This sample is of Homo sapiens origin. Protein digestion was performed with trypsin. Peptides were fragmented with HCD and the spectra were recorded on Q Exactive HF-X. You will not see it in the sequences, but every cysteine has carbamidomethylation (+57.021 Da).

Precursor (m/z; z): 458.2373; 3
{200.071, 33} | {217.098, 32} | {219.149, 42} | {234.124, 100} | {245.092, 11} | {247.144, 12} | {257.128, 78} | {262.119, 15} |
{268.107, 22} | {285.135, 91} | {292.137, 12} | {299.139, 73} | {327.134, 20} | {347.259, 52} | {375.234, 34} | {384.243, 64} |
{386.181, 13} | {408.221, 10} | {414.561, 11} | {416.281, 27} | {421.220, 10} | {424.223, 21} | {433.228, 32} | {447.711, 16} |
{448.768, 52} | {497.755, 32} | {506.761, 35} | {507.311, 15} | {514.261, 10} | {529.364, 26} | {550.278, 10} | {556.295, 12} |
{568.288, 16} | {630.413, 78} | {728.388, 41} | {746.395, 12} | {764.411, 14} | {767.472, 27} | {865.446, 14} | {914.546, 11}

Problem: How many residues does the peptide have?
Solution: It contains 11 residues.

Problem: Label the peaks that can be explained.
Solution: 347.259 y3; 514.261 y4; 728.388 y6; 865.446 y7; 433.228 y7^2+; 506.761 y8^2+; 556.295 y9^2+; 262.119 b2; 416.281 y4-98; 529.364 y5-98; 630.413 y6-98; 767.472 y7-98; 384.243 y7-98^2+; 424.223 y7-18^2+; 914.546 y8-98; 497.755 y8-18^2+; 507.311 y9-98^2+; 245.092 b2-17; 421.220 b7-18^2+; 234.124 a2; 219.149 int. FV-28; 247.144 int. FV; 285.135 int. FH; 386.181 int. FHT

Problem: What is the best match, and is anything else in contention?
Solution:
- NFVFHTLS(ph)PVK(+4) (almost certain)

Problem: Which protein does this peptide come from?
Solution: Claspin (CLSPN, Q9HAW4), residues 1282 to 1292.

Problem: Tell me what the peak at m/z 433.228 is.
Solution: The ion y7^2+ gives the peak at m/z 433.228; it corresponds to the last 7 residues (HTLSPVK), charge 2+.

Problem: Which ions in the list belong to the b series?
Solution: b2.

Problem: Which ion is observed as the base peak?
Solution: Peak m/z 234.124 -> a2: the first 2 residues (NF), charge 1+, minus CO.